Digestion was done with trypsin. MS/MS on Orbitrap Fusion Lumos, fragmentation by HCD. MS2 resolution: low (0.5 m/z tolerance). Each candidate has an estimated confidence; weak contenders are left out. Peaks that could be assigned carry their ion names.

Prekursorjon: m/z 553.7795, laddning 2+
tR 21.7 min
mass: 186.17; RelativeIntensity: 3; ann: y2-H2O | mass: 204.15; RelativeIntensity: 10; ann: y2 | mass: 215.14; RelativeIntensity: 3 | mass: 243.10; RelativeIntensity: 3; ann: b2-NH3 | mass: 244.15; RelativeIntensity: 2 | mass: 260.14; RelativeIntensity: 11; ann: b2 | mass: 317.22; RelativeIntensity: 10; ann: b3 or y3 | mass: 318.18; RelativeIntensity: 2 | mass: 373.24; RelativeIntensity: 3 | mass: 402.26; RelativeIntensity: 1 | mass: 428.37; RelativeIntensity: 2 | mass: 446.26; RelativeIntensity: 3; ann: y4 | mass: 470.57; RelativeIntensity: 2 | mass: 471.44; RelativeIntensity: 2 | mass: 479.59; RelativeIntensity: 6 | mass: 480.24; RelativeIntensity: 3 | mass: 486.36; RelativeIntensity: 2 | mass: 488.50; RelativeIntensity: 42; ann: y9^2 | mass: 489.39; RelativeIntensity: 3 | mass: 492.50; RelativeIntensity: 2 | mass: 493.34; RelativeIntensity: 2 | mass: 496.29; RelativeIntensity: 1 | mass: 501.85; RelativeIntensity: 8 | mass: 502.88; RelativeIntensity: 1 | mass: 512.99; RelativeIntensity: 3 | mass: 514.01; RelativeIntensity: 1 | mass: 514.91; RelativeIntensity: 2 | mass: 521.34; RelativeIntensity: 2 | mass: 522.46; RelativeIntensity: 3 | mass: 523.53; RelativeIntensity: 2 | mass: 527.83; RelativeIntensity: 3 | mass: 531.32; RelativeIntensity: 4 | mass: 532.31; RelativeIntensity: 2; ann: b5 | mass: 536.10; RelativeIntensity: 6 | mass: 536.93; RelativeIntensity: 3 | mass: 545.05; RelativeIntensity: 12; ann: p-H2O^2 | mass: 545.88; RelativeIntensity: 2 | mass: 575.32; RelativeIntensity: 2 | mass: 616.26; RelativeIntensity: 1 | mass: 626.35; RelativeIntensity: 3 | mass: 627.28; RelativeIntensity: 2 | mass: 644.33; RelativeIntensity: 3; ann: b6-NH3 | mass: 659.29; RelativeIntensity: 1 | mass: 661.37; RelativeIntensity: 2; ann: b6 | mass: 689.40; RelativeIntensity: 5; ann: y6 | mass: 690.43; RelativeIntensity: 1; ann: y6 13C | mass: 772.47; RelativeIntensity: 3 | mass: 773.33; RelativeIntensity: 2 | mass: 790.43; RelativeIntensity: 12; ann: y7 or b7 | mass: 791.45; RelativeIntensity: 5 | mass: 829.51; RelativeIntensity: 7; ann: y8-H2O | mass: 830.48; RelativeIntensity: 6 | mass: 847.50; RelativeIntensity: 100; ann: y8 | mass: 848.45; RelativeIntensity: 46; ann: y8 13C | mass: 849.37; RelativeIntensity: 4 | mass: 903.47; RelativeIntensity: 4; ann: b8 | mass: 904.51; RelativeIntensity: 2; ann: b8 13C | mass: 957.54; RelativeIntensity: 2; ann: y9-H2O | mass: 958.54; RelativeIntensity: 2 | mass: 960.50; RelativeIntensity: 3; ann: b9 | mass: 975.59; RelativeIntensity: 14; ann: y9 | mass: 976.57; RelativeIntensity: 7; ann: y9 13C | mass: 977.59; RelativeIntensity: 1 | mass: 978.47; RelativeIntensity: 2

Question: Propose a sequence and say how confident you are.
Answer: MKGTNEELGK, secure

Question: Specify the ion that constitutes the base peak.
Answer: At m/z 847.50 the ion is y8, which denotes the last 8 residues (GTNEELGK), charge 1+.

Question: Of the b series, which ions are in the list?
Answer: b2, b5, b6, b8 and b9.